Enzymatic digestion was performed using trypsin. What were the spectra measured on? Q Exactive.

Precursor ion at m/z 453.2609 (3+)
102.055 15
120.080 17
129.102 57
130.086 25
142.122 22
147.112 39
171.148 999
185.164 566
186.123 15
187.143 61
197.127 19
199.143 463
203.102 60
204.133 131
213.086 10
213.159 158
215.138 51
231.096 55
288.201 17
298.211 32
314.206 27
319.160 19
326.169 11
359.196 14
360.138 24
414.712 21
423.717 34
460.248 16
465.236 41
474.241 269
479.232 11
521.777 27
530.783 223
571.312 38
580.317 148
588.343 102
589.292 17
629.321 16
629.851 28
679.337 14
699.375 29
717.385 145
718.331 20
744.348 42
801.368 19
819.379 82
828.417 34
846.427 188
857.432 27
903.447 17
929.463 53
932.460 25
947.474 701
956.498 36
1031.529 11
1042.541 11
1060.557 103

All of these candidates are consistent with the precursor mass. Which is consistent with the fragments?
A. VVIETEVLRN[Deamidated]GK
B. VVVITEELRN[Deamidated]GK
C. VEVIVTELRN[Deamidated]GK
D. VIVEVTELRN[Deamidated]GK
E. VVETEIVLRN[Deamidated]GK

B

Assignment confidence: 99%
Peak assignments:
- 171.148: a2
- 947.474: y8
- 185.164: int VI-CO
- 199.143: b2
- 474.241: y8^2
- 530.783: y9^2
- 846.427: y7
- 213.159: int VI
- 580.317: y10^2
- 717.385: y6
- 204.133: y2
- 1060.557: y9
- 588.343: y5
- 187.143: int IT-CO
- 203.102: int TE-CO
- 129.102: y1-H2O
- 231.096: int TE
- 929.463: y8-H2O
- 215.138: int IT
- 465.236: y8-H2O^2
- 147.112: y1
- 571.312: y5-NH3
- 423.717: y7^2
- 828.417: y7-H2O
- 298.211: b3
- 699.375: y6-H2O
- 629.851: y11^2
- 314.206: int VIT
- 521.777: y9-H2O^2
- 130.086: y1-NH3
- 360.138: int TEE
- 414.712: y7-H2O^2
- 319.160: y3
- 197.127: int IT-H2O
- 102.055: Imm-E
- 186.123: y2-H2O
- 359.196: y6^2
- 1042.541: y9-H2O
- 213.086: int TE-H2O